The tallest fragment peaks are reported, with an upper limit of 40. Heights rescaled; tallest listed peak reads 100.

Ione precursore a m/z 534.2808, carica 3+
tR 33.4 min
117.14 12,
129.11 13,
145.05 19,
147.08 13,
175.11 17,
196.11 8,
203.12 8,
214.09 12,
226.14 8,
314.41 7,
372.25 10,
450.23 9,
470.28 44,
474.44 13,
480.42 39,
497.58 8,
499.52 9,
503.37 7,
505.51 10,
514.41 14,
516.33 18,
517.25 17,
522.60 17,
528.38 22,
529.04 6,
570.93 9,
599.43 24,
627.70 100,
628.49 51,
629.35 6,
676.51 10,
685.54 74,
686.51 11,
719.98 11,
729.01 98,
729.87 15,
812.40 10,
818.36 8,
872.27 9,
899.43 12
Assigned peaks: 117.14 = a2 | 129.11 = y1-H2O | 145.05 = b2 | 147.08 = y1 | 214.09 = b3-H2O | 314.41 = y6^2 | 372.25 = y3 | 450.23 = y9^2 | 505.51 = y10-H2O^2 | 514.41 = y10^2 | 528.38 = precursor-H2O^3 | 570.93 = y11^2 or b13-H2O^2 | 599.43 = y12^2 | 627.70 = y13^2 | 676.51 = y14-H2O^2 | 685.54 = y14^2 | 729.01 = y15^2 | 812.40 = y8 | 818.36 = a10 | 899.43 = y9
Candidate: GSSDGGLQSGKPSAPKK (confidence 0.99)
Modified residues: none
Formula: C66H113N21O25
Theoretical neutral mass: 1599.8216 Da
Precursor mass error: -0.7 ppm
Intensity explained: 60%
Species: Mus musculus
Order taken from the database: G1-S2, G6-L7, G10-K11, P12-A14, P15-K16

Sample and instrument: This sample is of Mus musculus origin. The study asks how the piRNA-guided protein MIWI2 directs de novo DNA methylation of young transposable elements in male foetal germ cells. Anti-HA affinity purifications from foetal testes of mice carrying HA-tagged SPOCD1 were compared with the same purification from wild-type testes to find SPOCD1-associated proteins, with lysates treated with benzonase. Recorded for this sample: material: foetal testis; time: embryonic day 16.5; genotype: Spocd1 HA-tagged (Spocd1HA/+); treatment: benzonase; extract: anti-HA immunoprecipitation. Proteins were proteolysed with trypsin. Instrument: Orbitrap Fusion Lumos; fragmentation: HCD. Fragment m/z values are accurate only to about 0.5.